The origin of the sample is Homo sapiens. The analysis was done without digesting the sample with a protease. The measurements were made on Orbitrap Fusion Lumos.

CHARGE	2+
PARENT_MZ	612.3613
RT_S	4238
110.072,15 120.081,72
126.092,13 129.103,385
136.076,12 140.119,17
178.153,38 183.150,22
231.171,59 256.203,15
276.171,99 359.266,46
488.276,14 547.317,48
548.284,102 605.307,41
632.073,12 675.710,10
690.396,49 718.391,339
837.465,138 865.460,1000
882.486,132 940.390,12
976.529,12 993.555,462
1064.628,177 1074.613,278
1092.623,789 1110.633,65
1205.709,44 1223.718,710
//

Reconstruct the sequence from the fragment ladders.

The precursor at m/z 612.3613 with charge 2+ has a neutral mass of 1222.708 Da.

b ions in order from the N-terminus, measured from a proton (1.007):
b? 548.284: +547.277 = a stretch that the mass alone does not identify
b? 605.307: +57.023 = G
b? 718.391: +113.084 = L/I
b? 865.460: +147.069 = F
b? 993.555: +128.095 = K
b? 1092.623: +99.068 = V
From the end of the b ladder to the whole peptide (MH+, less water): 113.08 = L/I

Combined: {547.277}GLFKVL. These steps give only the mass of each gap. Any L could be I.

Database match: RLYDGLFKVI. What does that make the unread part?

547.277: RLYD, 547.275 by calculation
Its calculated mass is 1222.707 Da, and the precursor gives 1222.708.

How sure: confident
Fragment ions: 231.171 is y2, 359.266 is y3, 548.284 is b4, 605.307 is b5, 718.391 is b6, 865.460 is b7, 993.555 is b8, 1092.623 is b9, 976.529 is b8-NH3, 488.276 is b8-H2O^2, 1074.613 is b9-H2O, 690.396 is a6, 837.465 is a7, 1064.628 is a9, 1223.718 is precursor, 276.171 is int. FK, 120.081 is imm. F, 136.076 is imm. Y